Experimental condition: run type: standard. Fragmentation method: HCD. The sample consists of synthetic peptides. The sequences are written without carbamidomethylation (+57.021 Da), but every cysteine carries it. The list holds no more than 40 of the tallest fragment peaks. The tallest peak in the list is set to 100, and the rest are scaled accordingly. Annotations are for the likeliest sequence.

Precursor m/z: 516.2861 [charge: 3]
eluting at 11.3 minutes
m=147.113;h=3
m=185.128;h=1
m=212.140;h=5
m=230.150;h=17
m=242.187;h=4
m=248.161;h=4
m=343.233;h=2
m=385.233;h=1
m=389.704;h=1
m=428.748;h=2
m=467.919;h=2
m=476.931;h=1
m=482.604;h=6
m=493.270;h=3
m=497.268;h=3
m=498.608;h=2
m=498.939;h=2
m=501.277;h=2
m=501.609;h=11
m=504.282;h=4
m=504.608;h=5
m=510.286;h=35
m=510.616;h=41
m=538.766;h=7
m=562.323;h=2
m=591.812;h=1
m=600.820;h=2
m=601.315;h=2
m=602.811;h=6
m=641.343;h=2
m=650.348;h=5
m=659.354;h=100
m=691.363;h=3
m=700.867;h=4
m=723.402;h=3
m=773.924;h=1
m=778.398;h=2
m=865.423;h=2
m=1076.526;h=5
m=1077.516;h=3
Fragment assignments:
| m/z | ion |
|---|---|
| 147.11 | y1 |
| 248.16 | y2 |
| 562.32 | y5 |
| 691.36 | y6 |
| 778.40 | y7 |
| 389.70 | y7(2+) |
| 865.42 | y8 |
| 1076.53 | y10 |
| 538.77 | y10(2+) |
| 602.81 | y11(2+) |
| 659.35 | y12(2+) |
| 723.40 | y13(2+) |
| 482.60 | y13(3+) |
| 230.15 | b2 |
| 343.23 | b3 |
| 385.23 | b7(2+) |
| 428.75 | b8(2+) |
| 493.27 | b9(2+) |
| 600.82 | b11(2+) |
| 650.35 | b12(2+) |
| 700.87 | b13(2+) |
| 212.14 | b2-H2O |
| 591.81 | b11-H2O(2+) |
| 641.34 | b12-H2O(2+) |
| 510.29 | prec-H2O(3+) |
| 510.62 | prec-NH3(3+) |
| 773.92 | prec(2+) |
| 242.19 | internal-KL |
Leading candidate: TKLKPNSSENTVTK - firm
Elemental formula: C65H115N19O24
Monoisotopic mass: 1545.8362 Da
Matched intensity: 88%
Bond coverage: 11 of 13